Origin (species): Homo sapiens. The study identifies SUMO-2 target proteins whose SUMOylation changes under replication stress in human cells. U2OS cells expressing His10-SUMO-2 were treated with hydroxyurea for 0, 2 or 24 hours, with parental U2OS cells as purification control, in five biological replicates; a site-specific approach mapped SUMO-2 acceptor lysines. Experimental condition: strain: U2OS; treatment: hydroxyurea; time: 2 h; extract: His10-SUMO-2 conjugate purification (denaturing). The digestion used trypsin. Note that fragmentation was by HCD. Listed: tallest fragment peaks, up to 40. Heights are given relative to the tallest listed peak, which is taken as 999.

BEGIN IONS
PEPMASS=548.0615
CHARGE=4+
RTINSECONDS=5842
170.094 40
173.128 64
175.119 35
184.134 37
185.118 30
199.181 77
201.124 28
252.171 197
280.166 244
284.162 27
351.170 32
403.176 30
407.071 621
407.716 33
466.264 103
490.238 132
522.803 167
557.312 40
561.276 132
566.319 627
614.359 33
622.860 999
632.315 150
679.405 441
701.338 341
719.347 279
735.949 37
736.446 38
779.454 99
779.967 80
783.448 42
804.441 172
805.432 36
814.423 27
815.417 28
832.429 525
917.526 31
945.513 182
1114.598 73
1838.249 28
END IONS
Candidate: RFADAASLLLSLMTSRIAPR, 99%
Modifications: none
Monoisotopic mass: 2188.2150 Da
Precursor error: +0.8 ppm
Backbone bonds with an ion: 10 of 19
From protein: Nuclear pore complex protein Nup85 (NUP85, Q9BW27)
Location: 552-571
Species: Homo sapiens
Stretches of unproven order: R1-D4, M13-P19
Identified fragments:
  175.12 y1
  466.26 y8++
  522.80 y9++
  566.32 y10++
  622.86 y11++
  679.41 y12++
  735.95 y13++
  779.45 y14++
  490.24 b4
  561.28 b5
  632.32 b6
  719.35 b7
  832.43 b8
  945.51 b9
  783.45 y7-NH3
  1114.60 y10-NH3
  557.31 y10-H2O++
  701.34 b7-H2O
  351.17 b7-H2O++
  814.42 b8-H2O
  407.72 b8-H2O++
  804.44 a8
  917.53 a9
  173.13 int(SL-CO)
  201.12 int(SL)
  736.45 y13++ 13C